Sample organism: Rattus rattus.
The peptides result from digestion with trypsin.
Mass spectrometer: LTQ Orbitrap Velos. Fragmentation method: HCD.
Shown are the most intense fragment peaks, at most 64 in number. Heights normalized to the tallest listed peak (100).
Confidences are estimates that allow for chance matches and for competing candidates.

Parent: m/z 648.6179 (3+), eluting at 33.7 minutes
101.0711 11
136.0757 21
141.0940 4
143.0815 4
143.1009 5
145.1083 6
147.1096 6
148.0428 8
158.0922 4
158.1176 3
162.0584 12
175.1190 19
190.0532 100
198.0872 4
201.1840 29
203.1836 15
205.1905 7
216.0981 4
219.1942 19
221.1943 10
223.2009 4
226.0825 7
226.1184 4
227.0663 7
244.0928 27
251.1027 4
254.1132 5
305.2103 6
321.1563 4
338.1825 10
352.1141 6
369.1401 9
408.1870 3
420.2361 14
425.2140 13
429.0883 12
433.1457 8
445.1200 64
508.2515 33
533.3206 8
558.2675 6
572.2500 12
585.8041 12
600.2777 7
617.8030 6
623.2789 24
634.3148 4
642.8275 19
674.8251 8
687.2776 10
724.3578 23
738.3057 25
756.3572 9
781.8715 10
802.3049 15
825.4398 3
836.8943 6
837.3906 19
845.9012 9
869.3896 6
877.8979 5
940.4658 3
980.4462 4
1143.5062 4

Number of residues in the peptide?
It contains 12 residues.

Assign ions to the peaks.
101.0711	imm Q
136.0757	imm Y
158.0922	y1-17
162.0584	a1
175.1190	y1
190.0532	b1
254.1132	b2-64
305.2103	tag ion
321.1563	y2-17
338.1825	y2
369.1401	b3-64
408.1870	y3-17
425.2140	y3
508.2515	y4-64
572.2500	y4
585.8041	y7-64(2+)
617.8030	y7(2+)
623.2789	y5-64
642.8275	y8-64(2+)
674.8251	y8(2+)
687.2776	y5
724.3578	y9-64(2+)
738.3057	y6-64
756.3572	y9(2+)
802.3049	y6
825.4398	internal DYNK(itraq8)
845.9012	y11-64(2+)
869.3896	y11-17(2+)
877.8979	y11(2+)

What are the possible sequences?
(ac)-M(ox)QDYNK(itraq8)DDM(ox)SYR, probability 99%

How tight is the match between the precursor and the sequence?
Compared with the calculated m/z (648.6187), the error amounts to -1.3 ppm.

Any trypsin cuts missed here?
1 altogether: after K6.